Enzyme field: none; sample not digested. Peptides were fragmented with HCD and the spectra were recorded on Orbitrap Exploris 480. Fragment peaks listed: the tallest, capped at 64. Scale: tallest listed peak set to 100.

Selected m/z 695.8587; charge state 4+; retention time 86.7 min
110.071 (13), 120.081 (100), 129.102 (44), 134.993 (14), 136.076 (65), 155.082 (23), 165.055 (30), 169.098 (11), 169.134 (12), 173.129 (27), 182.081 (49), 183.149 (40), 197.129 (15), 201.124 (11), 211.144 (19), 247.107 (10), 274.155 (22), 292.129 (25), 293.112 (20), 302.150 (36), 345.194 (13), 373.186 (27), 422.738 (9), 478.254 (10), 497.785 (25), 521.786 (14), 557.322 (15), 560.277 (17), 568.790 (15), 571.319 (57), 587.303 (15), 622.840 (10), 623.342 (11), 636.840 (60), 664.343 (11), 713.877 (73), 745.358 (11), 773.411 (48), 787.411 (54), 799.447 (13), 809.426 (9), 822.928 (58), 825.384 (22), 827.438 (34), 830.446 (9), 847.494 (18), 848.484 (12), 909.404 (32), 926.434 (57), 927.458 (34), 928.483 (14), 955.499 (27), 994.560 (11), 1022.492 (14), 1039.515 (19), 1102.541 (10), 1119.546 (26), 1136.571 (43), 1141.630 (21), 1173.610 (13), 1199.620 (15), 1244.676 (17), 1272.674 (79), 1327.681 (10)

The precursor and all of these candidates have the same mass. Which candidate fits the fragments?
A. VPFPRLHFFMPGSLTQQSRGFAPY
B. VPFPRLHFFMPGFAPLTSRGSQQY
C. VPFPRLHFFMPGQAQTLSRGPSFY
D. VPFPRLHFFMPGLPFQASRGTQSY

B

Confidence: 99%
Ions assigned: 110.071 = imm. H, 120.081 = imm. F, 136.076 = imm. Y, 155.082 = int. PG, 169.098 = int. AP, 169.134 = a2, 182.081 = y1, 183.149 = int. PL-CO, 197.129 = b2, 211.144 = int. PL, 292.129 = y2-H2O, 293.112 = y2-NH3, 302.150 = int. PGF, 373.186 = int. PGFA, 497.785 = b8 2+, 560.277 = y10-NH3 2+, 568.790 = y10 2+, 571.319 = b9 2+, 636.840 = b10 2+, 713.877 = b12 2+, 787.411 = b13 2+, 822.928 = b14 2+, 825.384 = y7, 847.494 = b7, 909.404 = y8-NH3, 926.434 = y8, 994.560 = b8, 1022.492 = y9-NH3, 1039.515 = y9, 1119.546 = y10-NH3, 1136.571 = y10, 1141.630 = b9, 1244.676 = a10, 1272.674 = b10